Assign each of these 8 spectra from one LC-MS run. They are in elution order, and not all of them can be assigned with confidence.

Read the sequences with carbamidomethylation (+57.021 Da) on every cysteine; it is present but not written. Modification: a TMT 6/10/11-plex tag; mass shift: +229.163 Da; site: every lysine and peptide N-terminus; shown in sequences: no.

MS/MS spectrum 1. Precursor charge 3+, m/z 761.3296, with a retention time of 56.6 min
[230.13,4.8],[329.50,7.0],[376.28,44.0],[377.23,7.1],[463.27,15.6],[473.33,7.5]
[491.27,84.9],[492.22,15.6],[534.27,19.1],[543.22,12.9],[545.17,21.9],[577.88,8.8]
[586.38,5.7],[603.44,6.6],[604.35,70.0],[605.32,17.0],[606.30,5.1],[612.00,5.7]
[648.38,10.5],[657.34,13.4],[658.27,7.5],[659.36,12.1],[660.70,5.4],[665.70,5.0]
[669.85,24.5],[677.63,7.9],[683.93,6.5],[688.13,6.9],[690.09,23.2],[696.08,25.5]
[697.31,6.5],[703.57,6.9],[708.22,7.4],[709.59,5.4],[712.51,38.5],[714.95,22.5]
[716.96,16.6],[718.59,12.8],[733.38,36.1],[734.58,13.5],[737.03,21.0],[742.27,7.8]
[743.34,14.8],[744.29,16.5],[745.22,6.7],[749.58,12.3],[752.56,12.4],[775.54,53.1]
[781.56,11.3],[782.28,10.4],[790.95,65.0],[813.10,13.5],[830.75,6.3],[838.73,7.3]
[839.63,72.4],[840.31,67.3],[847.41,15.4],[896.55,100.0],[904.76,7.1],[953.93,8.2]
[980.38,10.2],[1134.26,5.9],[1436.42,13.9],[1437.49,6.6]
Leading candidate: ADEPS[Phospho]S[Phospho]EESDLEIDK
Confidence: 45%
Next best: ADEPS[Phospho]SEES[Phospho]DLEIDK [30%]; ADEPSS[Phospho]EES[Phospho]DLEIDK [20%]
Positional isomers that this scan does not fully resolve.
Fragment matches (first sequence): 376.28: y1+, 377.23: y1+ iso1, 473.33: y2-H2O+, 491.27: y2+, 492.22: y2+ iso1, 545.17: b3+, 586.38: y3-H2O+, 604.35: y3+, 605.32: y3+ iso1, 669.85: b10-H3PO4++, 718.59: b10++, 733.38: y4+, 775.54: b11++, 790.95: b12-H3PO4++, 830.75: b12-H2O++, 839.63: b12++, 847.41: b13-H3PO4++, 896.55: b13++, 904.76: b14-H3PO4++, 953.93: b14++, 1436.42: b10+, 1437.49: b10+ iso1

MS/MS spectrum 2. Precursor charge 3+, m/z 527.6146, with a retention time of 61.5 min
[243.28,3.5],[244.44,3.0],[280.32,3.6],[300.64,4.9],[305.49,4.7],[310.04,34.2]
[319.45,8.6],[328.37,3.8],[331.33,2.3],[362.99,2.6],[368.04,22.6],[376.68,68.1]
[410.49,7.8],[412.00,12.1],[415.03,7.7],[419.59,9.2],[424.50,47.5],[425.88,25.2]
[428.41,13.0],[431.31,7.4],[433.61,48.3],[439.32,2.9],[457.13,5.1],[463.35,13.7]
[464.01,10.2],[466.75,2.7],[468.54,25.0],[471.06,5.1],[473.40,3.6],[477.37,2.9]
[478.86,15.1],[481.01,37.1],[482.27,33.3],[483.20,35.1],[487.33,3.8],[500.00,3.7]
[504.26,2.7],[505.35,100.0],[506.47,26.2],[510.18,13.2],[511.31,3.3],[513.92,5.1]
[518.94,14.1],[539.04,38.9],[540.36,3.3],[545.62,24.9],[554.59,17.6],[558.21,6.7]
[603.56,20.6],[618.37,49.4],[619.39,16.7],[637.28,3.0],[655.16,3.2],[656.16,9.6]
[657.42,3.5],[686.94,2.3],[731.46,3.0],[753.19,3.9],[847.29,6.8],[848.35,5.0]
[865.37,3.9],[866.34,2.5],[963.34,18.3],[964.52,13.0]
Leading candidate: DGS[Phospho]SPPLLEK
Confidence: 50%
Next best: DGSS[Phospho]PPLLEK [45%]
Positional isomers that this scan does not fully resolve.
Fragment matches (first sequence): 310.04: y3++, 328.37: b5-H3PO4++, 415.03: y5++, 425.88: b6++, 433.61: b7-H3PO4++, 463.35: y6++, 482.27: b7++, 487.33: y2-H2O+, 505.35: y2+, 506.47: y2+ iso1, 539.04: b8++, 554.59: b9-H3PO4++, 558.21: b4-H3PO4+, 603.56: b9++, 618.37: y3+, 619.39: y3+ iso1, 656.16: b4+, 731.46: y4+, 753.19: b5+, 865.37: b7-H3PO4+, 866.34: b7-H3PO4+ iso1, 963.34: b7+, 964.52: b7+ iso1

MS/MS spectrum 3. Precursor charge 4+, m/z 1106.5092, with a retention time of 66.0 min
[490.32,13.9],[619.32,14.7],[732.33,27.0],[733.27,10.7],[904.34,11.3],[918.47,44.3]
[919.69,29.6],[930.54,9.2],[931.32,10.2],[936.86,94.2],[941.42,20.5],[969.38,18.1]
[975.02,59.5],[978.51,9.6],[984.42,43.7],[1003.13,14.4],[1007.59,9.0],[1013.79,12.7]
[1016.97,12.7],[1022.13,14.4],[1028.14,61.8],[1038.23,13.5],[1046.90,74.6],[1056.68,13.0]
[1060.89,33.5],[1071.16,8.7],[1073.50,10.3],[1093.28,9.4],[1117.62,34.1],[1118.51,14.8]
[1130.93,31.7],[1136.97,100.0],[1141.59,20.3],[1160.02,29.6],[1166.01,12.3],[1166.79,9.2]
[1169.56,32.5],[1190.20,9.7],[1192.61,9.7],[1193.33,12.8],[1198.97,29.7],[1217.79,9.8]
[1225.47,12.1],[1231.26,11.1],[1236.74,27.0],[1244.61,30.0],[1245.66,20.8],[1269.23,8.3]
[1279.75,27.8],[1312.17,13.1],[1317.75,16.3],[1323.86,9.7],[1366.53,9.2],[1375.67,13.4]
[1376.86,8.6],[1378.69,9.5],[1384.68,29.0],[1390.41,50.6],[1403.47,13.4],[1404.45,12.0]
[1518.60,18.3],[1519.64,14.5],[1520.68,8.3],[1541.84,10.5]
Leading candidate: EGEETEGS[Phospho]EEDDKENDKTEEMPNDSVLENK
Confidence: 80%
Next best: EGEET[Phospho]EGSEEDDKENDKTEEMPNDSVLENK [15%]
Positional isomers that this scan does not fully resolve.
Fragment matches (first sequence): 490.32: y2+, 619.32: y3+, 732.33: y4+, 733.27: y4+ iso1, 904.34: b6+, 918.47: y6+, 936.86: y18+++, 975.02: y19+++, 984.42: b20-H3PO4+++, 1003.13: b14-H3PO4++, 1016.97: b20+++, 1028.14: b21-H3PO4+++, 1046.90: y14++, 1117.62: b16-H3PO4++, 1130.93: b23+++, 1169.56: b24+++, 1244.61: y9+, 1245.66: y9+ iso1, 1312.17: b28+++, 1375.67: y10+, 1376.86: y10+ iso1, 1403.47: b11-H3PO4+, 1518.60: b12-H3PO4+, 1519.64: b12-H3PO4+ iso1

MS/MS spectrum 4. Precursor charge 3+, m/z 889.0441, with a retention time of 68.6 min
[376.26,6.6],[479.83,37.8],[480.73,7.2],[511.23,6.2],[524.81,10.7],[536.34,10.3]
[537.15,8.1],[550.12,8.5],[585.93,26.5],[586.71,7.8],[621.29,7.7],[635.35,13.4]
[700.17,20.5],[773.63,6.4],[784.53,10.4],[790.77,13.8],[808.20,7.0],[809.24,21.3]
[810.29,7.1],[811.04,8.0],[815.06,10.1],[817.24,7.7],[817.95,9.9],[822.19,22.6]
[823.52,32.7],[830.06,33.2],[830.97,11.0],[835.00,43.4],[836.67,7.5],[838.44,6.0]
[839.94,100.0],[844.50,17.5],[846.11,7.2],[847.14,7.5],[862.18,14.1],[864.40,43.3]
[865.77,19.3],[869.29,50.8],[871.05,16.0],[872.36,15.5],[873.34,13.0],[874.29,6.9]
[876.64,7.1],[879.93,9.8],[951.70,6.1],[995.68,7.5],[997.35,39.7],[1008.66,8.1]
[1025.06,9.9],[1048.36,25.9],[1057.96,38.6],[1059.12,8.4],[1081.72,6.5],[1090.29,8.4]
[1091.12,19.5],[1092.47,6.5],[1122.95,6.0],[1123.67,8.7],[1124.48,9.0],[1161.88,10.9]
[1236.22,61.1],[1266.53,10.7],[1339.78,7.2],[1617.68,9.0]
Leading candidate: SAMDS[Phospho]PVPASM[Oxidation]FAPEPSS[Phospho]PGAAR
Confidence: 75%
Next best: SAMDS[Phospho]PVPASM[Oxidation]FAPEPS[Phospho]SPGAAR [10%]; other [15%]
Positional isomers that this scan does not fully resolve.
Fragment matches (first sequence): 511.23: y11-H3PO4++, 524.81: y10++, 621.29: y6-NH3+, 700.17: b11++, 773.63: b12++, 809.24: b13++ or b14-H3PO4++, 822.19: y8+, 835.00: y16++, 997.35: b7+, 1025.06: y20-H3PO4++, 1048.36: y10+, 1161.88: b21-H3PO4++, 1266.53: y12+, 1617.68: b13+

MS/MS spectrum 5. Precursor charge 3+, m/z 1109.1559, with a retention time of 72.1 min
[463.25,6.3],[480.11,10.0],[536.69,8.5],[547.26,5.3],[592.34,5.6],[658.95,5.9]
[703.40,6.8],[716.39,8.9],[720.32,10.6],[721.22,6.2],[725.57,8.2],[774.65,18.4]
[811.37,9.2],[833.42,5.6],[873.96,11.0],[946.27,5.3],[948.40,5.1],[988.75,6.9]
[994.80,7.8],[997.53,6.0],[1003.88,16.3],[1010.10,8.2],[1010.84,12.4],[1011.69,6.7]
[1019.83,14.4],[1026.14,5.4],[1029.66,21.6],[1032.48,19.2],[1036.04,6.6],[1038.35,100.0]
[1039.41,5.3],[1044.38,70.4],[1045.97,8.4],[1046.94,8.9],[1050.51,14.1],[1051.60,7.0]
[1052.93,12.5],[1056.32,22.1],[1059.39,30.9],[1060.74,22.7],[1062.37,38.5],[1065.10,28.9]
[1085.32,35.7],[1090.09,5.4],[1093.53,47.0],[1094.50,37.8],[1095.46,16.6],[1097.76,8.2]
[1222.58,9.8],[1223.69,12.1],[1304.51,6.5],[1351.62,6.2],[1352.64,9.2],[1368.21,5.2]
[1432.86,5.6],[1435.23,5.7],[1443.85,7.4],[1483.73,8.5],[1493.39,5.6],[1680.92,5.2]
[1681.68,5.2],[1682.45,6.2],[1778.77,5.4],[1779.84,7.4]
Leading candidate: LPQQDHTTT[Phospho]TDS[Phospho]EMEEPYLQESK
Confidence: 35%
Next best: LPQQDHTTTT[Phospho]DS[Phospho]EMEEPYLQESK [30%]; LPQQDHTT[Phospho]TTDS[Phospho]EMEEPYLQESK [15%]; LPQQDHT[Phospho]TTTDS[Phospho]EMEEPYLQESK [10%]
Positional isomers that this scan does not fully resolve.
Fragment matches (first sequence): 463.25: y2+, 547.26: y7++, 592.34: y3+, 703.40: y4-NH3+, 720.32: y4+, 721.22: y4+ iso1, 725.57: b11-H3PO4++, 774.65: b11++, 811.37: b5+, 833.42: y5+, 948.40: b6+, 1003.88: b15-H3PO4++, 1032.48: b7-NH3+, 1090.09: y16-H3PO4++, 1093.53: y7+, 1094.50: y7+ iso1, 1222.58: y8+, 1351.62: y9+, 1680.92: y12-H3PO4+, 1778.77: y12+, 1779.84: y12+ iso1

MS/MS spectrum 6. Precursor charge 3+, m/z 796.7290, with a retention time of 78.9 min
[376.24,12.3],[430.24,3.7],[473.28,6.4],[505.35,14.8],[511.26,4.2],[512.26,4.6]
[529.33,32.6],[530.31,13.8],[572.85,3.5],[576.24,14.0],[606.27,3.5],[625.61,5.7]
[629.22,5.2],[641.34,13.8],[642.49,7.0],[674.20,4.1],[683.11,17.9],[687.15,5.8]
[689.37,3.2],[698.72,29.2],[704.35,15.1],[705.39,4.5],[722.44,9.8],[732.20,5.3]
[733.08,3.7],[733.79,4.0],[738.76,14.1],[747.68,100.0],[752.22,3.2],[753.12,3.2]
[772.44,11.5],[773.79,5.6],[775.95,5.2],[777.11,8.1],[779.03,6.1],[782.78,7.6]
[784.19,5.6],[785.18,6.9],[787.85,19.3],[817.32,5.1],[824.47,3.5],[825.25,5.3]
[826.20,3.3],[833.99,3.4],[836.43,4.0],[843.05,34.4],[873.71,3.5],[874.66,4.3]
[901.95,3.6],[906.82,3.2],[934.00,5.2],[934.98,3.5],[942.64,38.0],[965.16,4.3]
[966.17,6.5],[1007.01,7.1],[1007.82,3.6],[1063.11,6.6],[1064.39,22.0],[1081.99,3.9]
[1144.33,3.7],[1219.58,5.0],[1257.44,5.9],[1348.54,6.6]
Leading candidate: QY[Phospho]TSPEEIDAQLQAEK
Confidence: 75%
Next best: QYTS[Phospho]PEEIDAQLQAEK [15%]; other [10%]
Positional isomers that this scan does not fully resolve.
Fragment matches (first sequence): 376.24: y1+, 505.35: y2+, 576.24: y3+, 629.22: b8++, 674.20: a3+, 704.35: y4+, 705.39: y4+ iso1, 722.44: b10++, 772.44: b4-NH3+, 817.32: y5+, 843.05: b12++, 942.64: b14++, 1144.33: b7+, 1257.44: b8+

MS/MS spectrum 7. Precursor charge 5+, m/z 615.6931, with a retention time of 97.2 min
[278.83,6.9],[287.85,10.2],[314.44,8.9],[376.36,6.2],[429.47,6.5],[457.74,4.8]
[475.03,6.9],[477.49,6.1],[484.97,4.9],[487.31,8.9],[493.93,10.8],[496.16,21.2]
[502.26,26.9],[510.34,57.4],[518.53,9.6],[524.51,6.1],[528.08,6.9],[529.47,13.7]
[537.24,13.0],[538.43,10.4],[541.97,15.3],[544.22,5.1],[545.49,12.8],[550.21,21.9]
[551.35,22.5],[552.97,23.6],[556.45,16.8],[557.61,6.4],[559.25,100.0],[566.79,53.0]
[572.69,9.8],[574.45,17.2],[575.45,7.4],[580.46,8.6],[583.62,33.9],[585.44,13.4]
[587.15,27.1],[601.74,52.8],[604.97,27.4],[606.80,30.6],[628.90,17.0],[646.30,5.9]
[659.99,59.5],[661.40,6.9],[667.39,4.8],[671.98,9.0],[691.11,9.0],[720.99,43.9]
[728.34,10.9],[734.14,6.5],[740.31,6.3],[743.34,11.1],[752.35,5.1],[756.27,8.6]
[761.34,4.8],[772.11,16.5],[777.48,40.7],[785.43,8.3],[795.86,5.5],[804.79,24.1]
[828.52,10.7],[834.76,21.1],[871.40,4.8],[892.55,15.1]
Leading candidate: IEDS[Phospho]EPHIPLIDDTDAEDDAPTK
Confidence: 99%
Fragment matches: 287.85: y3++, 376.36: y1+, 477.49: y2+, 510.34: b7-H3PO4++, 556.45: y3-H2O+, 557.61: y3-H2O+ iso1, 559.25: a3+ or b7++, 566.79: b8-H3PO4++, 574.45: y3+, 575.45: y3+ iso1, 646.30: y10++, 671.98: b10-H3PO4++, 720.99: b10++, 728.34: b11-H3PO4++, 761.34: y12++, 777.48: b11++, 785.43: b5-H3PO4+, 892.55: b13++

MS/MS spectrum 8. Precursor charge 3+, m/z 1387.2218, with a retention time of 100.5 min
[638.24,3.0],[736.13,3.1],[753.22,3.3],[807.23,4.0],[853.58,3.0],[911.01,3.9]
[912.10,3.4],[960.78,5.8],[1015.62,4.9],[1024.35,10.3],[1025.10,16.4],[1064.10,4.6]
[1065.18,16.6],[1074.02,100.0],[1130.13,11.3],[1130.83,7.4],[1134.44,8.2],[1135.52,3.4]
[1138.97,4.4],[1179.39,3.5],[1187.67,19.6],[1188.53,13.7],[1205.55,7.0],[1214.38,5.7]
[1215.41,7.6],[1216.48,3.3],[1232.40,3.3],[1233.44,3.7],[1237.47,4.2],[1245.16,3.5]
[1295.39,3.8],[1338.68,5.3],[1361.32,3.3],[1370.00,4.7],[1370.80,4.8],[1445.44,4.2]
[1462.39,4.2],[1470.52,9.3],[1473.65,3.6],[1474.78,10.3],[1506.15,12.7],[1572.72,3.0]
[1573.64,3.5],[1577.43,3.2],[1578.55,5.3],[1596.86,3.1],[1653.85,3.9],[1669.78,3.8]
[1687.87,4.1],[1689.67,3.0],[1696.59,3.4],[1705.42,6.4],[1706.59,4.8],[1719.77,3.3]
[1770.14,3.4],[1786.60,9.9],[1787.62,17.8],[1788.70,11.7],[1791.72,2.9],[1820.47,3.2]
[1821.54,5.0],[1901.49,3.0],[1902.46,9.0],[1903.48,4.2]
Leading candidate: FSEMMNNMGGDEDVDLPEVDGADDDS[Phospho]QDSDDEK
Confidence: 55%
Next best: FSEMMNNMGGDEDVDLPEVDGADDDSQDS[Phospho]DDEK [35%]
Positional isomers that this scan does not fully resolve.
Fragment matches (first sequence): 1024.35: y17-H3PO4++, 1025.10: y16++, 1065.18: y7+ or b7-H2O+, 1130.13: y18++, 1134.44: y8-H3PO4+, 1135.52: y8-H3PO4+ iso1, 1187.67: y19++, 1215.41: y8-NH3+, 1216.48: y8-NH3+ iso1, 1232.40: y8+, 1462.39: y10+, 1473.65: y25++, 1577.43: y11+, 1705.42: y13+, 1706.59: y13+ iso1, 1786.60: b14+, 1820.47: y14+, 1821.54: y15-H3PO4+, 1902.46: y15-NH3+, 1903.48: y15-NH3+ iso1

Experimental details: Sample organism: Homo sapiens. The study examines how short (3 h) amino acid withdrawal remodels the phosphoproteome of cytosolic and nuclear fractions of HEK293T cells. Fractionated samples from fed and starved cells were combined by TMT labelling, enriched for phosphopeptides and split into high-pH fractions. Sample conditions: strain: HEK293T; material: cells; extract: phosphopeptide enrichment (Fe-NTA); fraction: 3. Cleaved with trypsin. Instrument = Orbitrap Fusion Lumos; fragmentation = CID. Fragments were measured at unit resolution, so match them within 0.5 m/z.